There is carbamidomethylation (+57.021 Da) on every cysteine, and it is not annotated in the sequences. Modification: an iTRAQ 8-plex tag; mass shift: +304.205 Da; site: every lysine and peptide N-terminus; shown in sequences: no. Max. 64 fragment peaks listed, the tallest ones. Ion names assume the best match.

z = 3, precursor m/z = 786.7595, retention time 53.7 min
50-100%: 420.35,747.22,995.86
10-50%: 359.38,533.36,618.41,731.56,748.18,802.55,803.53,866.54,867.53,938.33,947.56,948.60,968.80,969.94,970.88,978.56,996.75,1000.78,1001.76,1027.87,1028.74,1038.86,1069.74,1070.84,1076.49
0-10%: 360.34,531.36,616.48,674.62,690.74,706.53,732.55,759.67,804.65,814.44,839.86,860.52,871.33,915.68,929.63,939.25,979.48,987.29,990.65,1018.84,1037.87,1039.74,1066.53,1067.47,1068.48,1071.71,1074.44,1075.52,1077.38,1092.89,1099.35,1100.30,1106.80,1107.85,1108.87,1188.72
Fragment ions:
359.38	y3
531.36	y5
618.41	y6
731.56	y7
860.52	y8
947.56	y9
690.74	y10^2
747.22	y11^2
420.35	b1
533.36	b2
866.54	b5
706.53	b7^2
871.33	b10^2
1000.78	b13^2
1092.89	b15^2
929.63	y9-18
360.34	y3 iso1
732.55	y7 iso1
867.53	b5 iso1
948.60	y9 iso1
ID: DLM[Oxidation]ADLKSEISGDLAR
Confidence: 99%
Molecular formula: C86[13C]14H172N26[15N]2O34S | Calculated monoisotopic mass: 2357.2722 Da | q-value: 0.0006 | Residues the ladder does not order: M3-D5, G12-D13, L14-A15

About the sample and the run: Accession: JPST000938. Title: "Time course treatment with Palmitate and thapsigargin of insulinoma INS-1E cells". Sample origin: Rattus rattus. Sample conditions: material: INS-1E insulinoma cells; strain: INS-1E. The proteins underwent trypsin digestion. Fragmentation was carried out by CID, with LTQ Orbitrap Velos as the instrument. Expect fragment mass errors of up to 0.5 m/z.